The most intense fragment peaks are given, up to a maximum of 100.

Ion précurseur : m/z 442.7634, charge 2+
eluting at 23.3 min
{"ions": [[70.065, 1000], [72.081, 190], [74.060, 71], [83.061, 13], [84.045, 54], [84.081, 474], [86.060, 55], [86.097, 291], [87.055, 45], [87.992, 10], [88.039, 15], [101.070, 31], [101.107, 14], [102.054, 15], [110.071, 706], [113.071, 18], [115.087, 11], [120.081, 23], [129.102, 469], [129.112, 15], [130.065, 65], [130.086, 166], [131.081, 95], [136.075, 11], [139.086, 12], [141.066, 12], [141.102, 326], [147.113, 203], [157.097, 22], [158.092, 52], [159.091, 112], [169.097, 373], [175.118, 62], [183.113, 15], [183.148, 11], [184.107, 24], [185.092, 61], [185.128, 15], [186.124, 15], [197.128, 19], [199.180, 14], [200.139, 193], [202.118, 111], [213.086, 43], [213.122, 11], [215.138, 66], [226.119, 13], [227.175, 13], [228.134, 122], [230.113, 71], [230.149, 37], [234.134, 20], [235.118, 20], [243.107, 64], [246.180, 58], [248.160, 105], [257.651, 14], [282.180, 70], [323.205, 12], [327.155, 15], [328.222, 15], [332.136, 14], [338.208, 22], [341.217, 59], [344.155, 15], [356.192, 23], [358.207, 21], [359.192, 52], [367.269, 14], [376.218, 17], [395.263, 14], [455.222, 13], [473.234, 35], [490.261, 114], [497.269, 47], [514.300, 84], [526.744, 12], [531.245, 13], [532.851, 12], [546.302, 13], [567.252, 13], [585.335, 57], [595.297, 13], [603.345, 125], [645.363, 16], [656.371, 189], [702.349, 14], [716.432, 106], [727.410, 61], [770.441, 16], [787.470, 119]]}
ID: PAIINQTK [99%]
PTMs: none
Molecular formula: C39H69N11O12
Precursor error: -0.5 ppm
Intensity explained: 67%
Bonds covered: 7 of 7
Neutral mass: 883.512 Da
Peak annotations:
immonium P	70.065
immonium T	74.060
immonium Q-NH3	84.045
immonium K-NH3	84.081
immonium L/I	86.097
immonium N	87.055
immonium Q	101.070
immonium K	101.107
y1-H2O	129.102
y1-NH3	130.086
a2	141.102
y1	147.113
b2	169.097
int. AI	185.128
int. II-CO	199.180
int. IN-CO	200.139
int. QT-CO	202.118
int. II	227.175
int. IN	228.134
int. QT	230.113
y2-H2O	230.149
int. NQ	243.107
y2	248.160
b3	282.180
int. IIN	341.217
int. NQT	344.155
int. INQ	356.192
y3-H2O	358.207
y3-NH3	359.192
a4	367.269
y3	376.218
b4	395.263
y4-NH3	473.234
y4	490.261
y5-H2O	585.335
y5	603.345
y6	716.432
y7-NH3	770.441
y7	787.470

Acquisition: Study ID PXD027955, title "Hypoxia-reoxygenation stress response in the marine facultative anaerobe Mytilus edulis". The sample comes from Mytilus edulis. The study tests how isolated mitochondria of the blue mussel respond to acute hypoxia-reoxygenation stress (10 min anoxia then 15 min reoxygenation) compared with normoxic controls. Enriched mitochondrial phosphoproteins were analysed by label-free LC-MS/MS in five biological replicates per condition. Experimental condition: material: digestive gland mitochondria; extract: phosphoprotein enrichment; treatment: hypoxia-reoxygenation (10 min anoxia, 15 min reoxygenation). The digestion used trypsin. Acquired on Q Exactive.